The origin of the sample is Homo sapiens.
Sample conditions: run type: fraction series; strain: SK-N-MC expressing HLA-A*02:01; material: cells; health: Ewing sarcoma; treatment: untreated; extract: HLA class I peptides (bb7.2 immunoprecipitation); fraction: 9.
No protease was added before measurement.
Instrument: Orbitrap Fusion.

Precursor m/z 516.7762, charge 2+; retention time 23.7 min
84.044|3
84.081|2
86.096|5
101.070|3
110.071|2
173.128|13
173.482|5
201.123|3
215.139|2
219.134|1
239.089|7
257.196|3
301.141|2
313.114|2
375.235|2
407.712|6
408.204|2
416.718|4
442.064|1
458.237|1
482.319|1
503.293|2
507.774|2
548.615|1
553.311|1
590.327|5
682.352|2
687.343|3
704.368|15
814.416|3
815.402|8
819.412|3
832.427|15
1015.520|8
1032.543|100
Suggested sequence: SLQNSQRTV (confidence 0.99)
PTMs: none; Calculated mass: 1031.5360 Da; Backbone bonds with an ion: 7 of 8; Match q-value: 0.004; Protein's organism: Homo sapiens
Interpreted peaks: 84.044 [imm. Q-NH3], 86.096 [imm. L/I], 101.070 [imm. Q], 173.128 [a2], 201.123 [b2], 219.134 [y2], 375.235 [y3], 407.712 [b7++], 408.204 [y7-NH3++], 416.718 [y7++], 458.237 [b8++], 503.293 [y4], 507.774 [precursor-H2O++], 590.327 [y5], 687.343 [y6-NH3], 704.368 [y6], 814.416 [b7], 815.402 [y7-NH3], 832.427 [y7], 1032.543 [precursor]